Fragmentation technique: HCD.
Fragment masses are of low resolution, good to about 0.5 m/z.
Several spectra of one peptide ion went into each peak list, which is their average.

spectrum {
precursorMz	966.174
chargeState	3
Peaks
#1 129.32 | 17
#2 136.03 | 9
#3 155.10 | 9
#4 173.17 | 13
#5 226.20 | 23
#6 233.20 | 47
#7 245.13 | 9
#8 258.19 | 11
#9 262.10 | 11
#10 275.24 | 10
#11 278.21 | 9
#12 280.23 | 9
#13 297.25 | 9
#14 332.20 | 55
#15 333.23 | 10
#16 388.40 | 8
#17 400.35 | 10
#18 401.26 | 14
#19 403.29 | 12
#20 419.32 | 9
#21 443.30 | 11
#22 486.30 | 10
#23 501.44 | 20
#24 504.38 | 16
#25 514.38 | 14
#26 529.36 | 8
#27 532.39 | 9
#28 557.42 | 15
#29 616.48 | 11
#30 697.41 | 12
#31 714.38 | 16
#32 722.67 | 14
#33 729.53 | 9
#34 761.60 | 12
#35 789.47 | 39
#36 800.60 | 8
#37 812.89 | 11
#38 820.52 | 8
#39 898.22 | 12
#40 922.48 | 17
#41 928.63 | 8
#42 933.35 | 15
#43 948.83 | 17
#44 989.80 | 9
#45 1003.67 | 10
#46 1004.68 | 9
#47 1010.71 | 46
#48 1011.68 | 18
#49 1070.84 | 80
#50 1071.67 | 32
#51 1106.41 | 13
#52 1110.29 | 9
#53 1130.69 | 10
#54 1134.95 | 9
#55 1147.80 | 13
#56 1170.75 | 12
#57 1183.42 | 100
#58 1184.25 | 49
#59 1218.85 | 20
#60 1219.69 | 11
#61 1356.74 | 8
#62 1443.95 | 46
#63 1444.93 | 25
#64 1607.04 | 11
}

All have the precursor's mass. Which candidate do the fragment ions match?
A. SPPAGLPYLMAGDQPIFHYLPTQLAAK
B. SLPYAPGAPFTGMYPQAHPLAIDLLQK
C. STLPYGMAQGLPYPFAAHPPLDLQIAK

B fits best. Matched ions (b and y): 3 for A, 20 for B and 3 for C.

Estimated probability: 99%
Fragment assignments: 136.03 Imm-Y | 173.17 a2 | 258.19 y2-NH3 | 275.24 y2 | 280.23 b3-H2O | 388.40 y3 | 443.30 b4-H2O | 501.44 y4 | 504.38 a5 | 514.38 b5-H2O | 532.39 b5 | 616.48 y5 | 722.67 y13(2+) | 729.53 y6 | 789.47 y22(3+) | 800.60 y7 | 812.89 y23(3+) | 898.22 y16(2+) | 948.83 y17(2+) | 1010.71 y9 | 1011.68 y9 isotope | 1070.84 y19(2+) | 1106.41 y20(2+) | 1134.95 y21(2+) | 1147.80 y10 | 1183.42 y22(2+) | 1218.85 y11 | 1219.69 y11 isotope | 1443.95 y13 | 1444.93 y13 isotope | 1607.04 y14